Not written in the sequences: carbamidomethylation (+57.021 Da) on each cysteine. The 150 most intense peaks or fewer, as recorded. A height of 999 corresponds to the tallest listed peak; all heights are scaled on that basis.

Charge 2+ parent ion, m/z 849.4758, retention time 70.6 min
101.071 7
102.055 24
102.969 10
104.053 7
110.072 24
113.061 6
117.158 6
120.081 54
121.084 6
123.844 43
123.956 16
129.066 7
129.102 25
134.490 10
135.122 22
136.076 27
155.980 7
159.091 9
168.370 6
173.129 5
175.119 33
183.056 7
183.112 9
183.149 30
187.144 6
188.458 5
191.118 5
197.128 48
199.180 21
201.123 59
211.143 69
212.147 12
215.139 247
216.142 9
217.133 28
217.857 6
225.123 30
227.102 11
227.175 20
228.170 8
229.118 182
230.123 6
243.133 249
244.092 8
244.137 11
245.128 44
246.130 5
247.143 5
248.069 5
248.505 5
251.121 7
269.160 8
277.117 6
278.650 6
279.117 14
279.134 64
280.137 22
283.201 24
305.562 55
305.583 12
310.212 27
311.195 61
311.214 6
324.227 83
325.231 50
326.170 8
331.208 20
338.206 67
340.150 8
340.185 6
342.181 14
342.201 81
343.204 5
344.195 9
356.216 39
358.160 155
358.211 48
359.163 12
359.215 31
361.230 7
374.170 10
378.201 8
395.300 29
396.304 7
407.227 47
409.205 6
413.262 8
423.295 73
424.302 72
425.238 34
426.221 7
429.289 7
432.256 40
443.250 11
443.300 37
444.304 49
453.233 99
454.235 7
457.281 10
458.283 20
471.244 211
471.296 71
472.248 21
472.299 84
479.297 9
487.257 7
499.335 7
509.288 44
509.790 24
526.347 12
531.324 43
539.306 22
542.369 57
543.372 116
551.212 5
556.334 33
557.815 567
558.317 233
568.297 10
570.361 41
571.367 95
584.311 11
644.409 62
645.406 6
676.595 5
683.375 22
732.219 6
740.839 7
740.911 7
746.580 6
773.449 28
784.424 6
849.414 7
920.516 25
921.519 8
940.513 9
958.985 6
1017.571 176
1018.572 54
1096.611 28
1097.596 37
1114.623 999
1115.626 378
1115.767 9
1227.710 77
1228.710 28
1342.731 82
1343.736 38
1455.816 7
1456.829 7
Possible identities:
* ELIDLPPFEIVTGVR | 99%
Modifications: none; Molecular formula: C79H128N18O23; Calculated mass: 1696.9400 Da; Precursor error: -1.7 ppm; Explained intensity: 69%; Protein match: C->U-editing enzyme APOBEC-2 (Apobec2, Q9WV35); Taxon: Mus musculus
Explained peaks: y10 = 1114.623, y10²⁺ = 557.815, y10 M+1 = 1115.626, b2 = 243.133, a2 = 215.139, y10²⁺ M+1 = 558.317, b4 = 471.244, internal-ID = 229.118, y9 = 1017.571, b4-H2O = 453.233, y12 = 1342.731, internal-LID = 342.201, y11 = 1227.710, internal-LP = 211.143, b3-H2O = 338.206, y6 = 644.409, internal-VT = 201.123, imm F = 120.081, y9 M+1 = 1018.572, y9²⁺ = 509.288, internal-PF = 245.128, y5 = 531.324, y4 = 432.256, b3 = 356.216, y12 M+1 = 1343.736, y10-NH3 = 1097.596, y1 = 175.119, b2-H2O = 225.123, internal-LP-CO = 183.149, y11 M+1 = 1228.710, y10-H2O = 1096.611, internal-PF-CO = 217.133, y7 = 773.449, y8 = 920.516, y9²⁺ M+1 = 509.790, a1 = 102.055, internal-PPFEIV = 683.375, internal-LI-CO = 199.180, b4 M+1 = 472.248, y3 = 331.208, internal-LI = 227.175, internal-PPF = 342.181, internal-LP M+1 = 212.147, a4 = 443.250, internal-PPFEI = 584.311, b2 M+1 = 244.137, internal-PFE = 374.170, a2 M+1 = 216.142, internal-VT-H2O = 183.112, y8 M+1 = 921.519, internal-DLP = 326.170, b4-H2O M+1 = 454.235, internal-PFEI = 487.257, y13 M+1 = 1456.829, y13 = 1455.816, internal-ID M+1 = 230.123, imm F M+1 = 121.084, internal-FE = 277.117, internal-PF M+1 = 246.130, internal-VT-CO = 173.129, internal-LID M+1 = 343.204

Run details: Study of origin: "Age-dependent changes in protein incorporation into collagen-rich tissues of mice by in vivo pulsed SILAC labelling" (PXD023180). Taxon: Mus musculus. Male mice were fed a heavy-lysine SILAC diet for 3-week pulses at different ages (weaning to 7 weeks, with or without a 3-week light chase; 12–15 weeks; 42–45 weeks). The study measured new protein incorporation into cartilage, bone, skin and plasma to follow proteome turnover during skeletal growth and ageing. Sample details: treatment: pulsed SILAC heavy lysine diet. Proteins were digested with trypsin. Precursor fragmentation: HCD.